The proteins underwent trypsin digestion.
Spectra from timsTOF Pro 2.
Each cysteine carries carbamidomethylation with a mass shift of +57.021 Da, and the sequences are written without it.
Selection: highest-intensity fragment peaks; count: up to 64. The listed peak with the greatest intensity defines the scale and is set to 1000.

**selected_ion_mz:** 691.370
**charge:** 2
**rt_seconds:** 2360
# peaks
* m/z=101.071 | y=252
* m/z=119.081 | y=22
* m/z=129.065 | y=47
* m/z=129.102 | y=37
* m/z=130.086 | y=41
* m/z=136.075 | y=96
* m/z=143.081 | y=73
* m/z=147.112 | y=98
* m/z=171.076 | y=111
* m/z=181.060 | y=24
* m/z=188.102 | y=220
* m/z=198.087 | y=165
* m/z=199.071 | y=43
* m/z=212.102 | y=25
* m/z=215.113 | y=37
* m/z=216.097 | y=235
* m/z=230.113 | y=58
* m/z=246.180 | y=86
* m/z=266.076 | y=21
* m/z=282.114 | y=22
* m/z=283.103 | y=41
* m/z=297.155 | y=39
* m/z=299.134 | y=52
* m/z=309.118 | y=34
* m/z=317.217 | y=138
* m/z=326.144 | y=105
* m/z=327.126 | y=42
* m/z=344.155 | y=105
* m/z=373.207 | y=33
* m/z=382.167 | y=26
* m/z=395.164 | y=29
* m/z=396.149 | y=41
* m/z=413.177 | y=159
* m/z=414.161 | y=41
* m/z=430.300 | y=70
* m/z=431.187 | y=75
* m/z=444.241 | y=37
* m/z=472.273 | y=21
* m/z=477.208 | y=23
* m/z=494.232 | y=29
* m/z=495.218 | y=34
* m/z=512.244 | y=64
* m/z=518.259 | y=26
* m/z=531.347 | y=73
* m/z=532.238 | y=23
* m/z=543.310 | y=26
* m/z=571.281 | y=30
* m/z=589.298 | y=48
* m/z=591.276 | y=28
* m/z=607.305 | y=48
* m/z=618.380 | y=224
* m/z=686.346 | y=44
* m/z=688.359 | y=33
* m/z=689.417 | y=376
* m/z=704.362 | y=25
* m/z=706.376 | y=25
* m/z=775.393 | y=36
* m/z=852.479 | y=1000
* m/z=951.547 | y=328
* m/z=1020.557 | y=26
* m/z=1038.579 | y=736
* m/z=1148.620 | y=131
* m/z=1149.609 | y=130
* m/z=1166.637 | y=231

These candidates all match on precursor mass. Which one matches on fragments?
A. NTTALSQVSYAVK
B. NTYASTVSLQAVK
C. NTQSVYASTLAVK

Best fit: C
Matches among the b and y ions: 5 for A, 5 for B and 14 for C.

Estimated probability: 99%
Peak assignments: 147.112 y1 | 246.180 y2 | 317.217 y3 | 430.300 y4 | 531.347 y5 | 618.380 y6 | 689.417 y7 | 852.479 y8 | 951.547 y9 | 1038.579 y10 | 1166.637 y11 | 216.097 b2 | 344.155 b3 | 431.187 b4 | 129.102 y1-H2O | 130.086 y1-NH3 | 1148.620 y11-H2O | 1149.609 y11-NH3 | 198.087 b2-H2O | 199.071 b2-NH3 | 326.144 b3-H2O | 327.126 b3-NH3 | 413.177 b4-H2O | 414.161 b4-NH3 | 512.244 b5-H2O | 188.102 a2 | 212.102 internal TQ-H2O | 230.113 internal TQ | 373.207 internal ASTL | 101.071 Q immonium | 136.075 Y immonium